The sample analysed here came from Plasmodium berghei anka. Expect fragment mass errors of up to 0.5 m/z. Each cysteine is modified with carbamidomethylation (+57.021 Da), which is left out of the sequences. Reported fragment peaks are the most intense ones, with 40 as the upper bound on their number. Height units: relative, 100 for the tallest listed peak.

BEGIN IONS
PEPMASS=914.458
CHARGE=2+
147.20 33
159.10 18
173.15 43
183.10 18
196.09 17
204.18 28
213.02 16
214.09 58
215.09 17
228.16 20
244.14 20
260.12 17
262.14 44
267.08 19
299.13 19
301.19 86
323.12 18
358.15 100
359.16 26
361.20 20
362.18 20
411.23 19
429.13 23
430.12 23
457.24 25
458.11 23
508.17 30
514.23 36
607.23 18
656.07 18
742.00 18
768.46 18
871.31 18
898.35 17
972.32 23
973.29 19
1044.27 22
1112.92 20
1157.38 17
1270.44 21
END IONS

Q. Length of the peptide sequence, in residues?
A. Number of residues: 14.

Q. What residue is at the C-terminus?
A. K = lysine.

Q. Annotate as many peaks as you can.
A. [(147.20, "y1 +K"), (262.14, "y2 +D"), (361.20, "y3 +V"), (508.17, "y4 +F"), (607.23, "y5 +V"), (1044.27, "y8 +NYC"), (1157.38, "y9 +L"), (1270.44, "y10 +L"), (429.13, "b3 +KYH"), (898.35, "b7"), (244.14, "y2-H2O"), (411.23, "b3-H2O")]

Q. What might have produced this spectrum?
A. KYHELLNYCVFVDK, 0.99

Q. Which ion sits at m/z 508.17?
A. m/z 508.17: y4, the last 4 residues (FVDK), charge 1+.

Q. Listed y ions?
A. y1, y2, y3, y4, y5, y8, y9 and y10.

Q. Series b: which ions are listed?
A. b3 and b7.